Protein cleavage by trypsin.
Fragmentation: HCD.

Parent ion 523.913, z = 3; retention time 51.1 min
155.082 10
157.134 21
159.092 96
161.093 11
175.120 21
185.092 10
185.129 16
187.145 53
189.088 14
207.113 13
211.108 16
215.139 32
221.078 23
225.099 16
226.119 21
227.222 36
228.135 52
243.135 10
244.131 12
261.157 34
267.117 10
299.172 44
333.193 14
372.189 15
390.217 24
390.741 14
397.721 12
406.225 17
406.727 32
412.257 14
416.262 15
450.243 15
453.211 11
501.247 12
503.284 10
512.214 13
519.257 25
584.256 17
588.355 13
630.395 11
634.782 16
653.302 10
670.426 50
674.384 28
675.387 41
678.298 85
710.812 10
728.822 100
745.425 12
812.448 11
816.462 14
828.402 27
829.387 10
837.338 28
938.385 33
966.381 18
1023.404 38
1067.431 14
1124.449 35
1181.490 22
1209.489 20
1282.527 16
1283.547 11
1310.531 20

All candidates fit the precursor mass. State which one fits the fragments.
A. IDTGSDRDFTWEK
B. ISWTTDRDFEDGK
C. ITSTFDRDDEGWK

Answer: C, ITSTFDRDDEGWK.

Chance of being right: 99%
Peak assignments:
333.193 y2 +WK
390.217 y3 +G
519.257 y4 +E
453.211 y7++ +RDD
584.256 y9++ +FD
634.782 y10++ +T
678.298 y11++ +S
728.822 y12++ +T
215.139 b2 +IT
501.247 y4-H2O
187.145 a2
159.092 W immonium